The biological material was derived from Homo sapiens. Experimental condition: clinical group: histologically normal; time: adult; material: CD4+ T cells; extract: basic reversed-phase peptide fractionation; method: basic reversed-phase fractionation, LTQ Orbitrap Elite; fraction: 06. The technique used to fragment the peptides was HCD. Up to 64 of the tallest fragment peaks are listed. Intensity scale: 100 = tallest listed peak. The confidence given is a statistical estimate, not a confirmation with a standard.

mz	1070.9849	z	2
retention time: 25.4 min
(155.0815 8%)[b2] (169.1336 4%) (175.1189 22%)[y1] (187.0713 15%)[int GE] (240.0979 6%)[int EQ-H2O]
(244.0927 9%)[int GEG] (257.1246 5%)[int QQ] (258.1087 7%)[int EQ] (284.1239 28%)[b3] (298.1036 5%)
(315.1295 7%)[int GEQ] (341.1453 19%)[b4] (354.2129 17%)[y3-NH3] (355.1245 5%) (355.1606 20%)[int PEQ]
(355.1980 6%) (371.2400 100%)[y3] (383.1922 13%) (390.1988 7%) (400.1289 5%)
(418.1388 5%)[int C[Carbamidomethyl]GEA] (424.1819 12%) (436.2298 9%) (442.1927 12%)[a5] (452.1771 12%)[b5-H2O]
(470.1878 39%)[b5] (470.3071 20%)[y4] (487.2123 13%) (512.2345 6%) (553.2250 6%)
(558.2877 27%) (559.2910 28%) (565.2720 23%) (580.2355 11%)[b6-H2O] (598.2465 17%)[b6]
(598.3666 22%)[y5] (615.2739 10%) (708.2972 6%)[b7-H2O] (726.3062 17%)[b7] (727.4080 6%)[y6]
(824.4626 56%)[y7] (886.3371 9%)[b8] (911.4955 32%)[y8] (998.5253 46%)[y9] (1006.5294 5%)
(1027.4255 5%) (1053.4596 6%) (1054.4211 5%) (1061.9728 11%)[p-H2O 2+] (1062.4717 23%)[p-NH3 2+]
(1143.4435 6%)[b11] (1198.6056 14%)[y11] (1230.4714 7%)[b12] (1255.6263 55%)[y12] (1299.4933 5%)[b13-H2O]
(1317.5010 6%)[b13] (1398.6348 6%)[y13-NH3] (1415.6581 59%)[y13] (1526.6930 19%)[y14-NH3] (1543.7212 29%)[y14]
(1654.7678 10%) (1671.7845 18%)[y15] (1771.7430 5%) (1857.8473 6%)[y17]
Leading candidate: PGEGEQQC[Carbamidomethyl]GEASSPEQVPVR (prob. 99%)
Elemental formula: C86H137N27O35S
Backbone bonds with an ion: 16 of 19
Protein: Protein tyrosine phosphatase receptor type C-associated protein (PTPRCAP, Q14761)
Organism: Homo sapiens
Neutral mass: 2139.955 Da
Residues the ladder does not order: P1-G2, E10-A11, P18-V19